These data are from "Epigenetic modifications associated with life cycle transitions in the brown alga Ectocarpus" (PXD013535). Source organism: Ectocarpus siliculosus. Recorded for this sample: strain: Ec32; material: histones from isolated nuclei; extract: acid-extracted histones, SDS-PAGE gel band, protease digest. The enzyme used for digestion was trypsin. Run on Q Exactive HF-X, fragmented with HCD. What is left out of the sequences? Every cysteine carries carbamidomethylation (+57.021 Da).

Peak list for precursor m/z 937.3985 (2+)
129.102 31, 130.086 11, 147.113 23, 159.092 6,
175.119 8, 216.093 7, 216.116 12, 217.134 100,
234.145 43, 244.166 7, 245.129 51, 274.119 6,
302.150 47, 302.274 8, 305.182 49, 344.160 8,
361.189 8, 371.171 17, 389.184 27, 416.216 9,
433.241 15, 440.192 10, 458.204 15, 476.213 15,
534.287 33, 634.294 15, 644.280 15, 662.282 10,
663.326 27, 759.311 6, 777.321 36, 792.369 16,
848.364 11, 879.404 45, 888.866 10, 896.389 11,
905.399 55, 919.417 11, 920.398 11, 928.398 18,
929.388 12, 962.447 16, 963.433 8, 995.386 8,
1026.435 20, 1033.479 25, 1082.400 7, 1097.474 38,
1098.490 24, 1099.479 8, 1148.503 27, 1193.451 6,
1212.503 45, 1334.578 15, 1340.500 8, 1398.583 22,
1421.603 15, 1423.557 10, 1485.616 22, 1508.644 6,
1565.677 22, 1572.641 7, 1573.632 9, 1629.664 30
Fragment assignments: y1-H2O = 129.102; y1-NH3 = 130.086; y1 = 147.113; imm. W = 159.092; a2 = 217.134; y2 = 234.145; b2 = 245.129; internal-SW = 274.119; b3 = 302.150; y3 = 305.182; a4 = 361.189; b4-H2O = 371.171; b4 = 389.184; y4-NH3 = 416.216; y4 = 433.241; b5-H2O = 458.204; b5 = 476.213; y5 = 534.287; a6 = 634.294; b6-H2O = 644.280; b6 = 662.282; y6 = 663.326; b7-H2O = 759.311; b7 = 777.321; y7 = 792.369; b8 = 848.364; y8 = 879.404; y16++ = 888.866; parent-CH4SO++ = 905.399; parent-H2O++ = 928.398; y9-CH4SO = 962.447; b9 = 995.386; y9 = 1026.435; y10-CH4SO = 1033.479; y10 = 1097.474; y11-CH4SO = 1148.503; b11-H2O = 1193.451; y11 = 1212.503; y12-CH4SO = 1334.578; b12 = 1340.500; y12 = 1398.583; b13-H2O = 1423.557; y13 = 1485.616; y14-CH4SO = 1508.644; y15-CH4SO = 1565.677; y14 = 1572.641; y14 M+1 = 1573.632; y15 = 1629.664
Putative peptide: PFGSSWDAM[+15.9949]SEETQASK, 99%
Mods: oxidation on M9; Calculated monoisotopic mass: 1872.7836 Da; Error: -0.6 ppm; Share of listed intensity explained: 87%; Backbone bonds with an ion: 16 of 16; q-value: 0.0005; Observed mass: 1872.782 Da; Cleavage: one end was not made by the enzyme; Order not shown by the fragments: none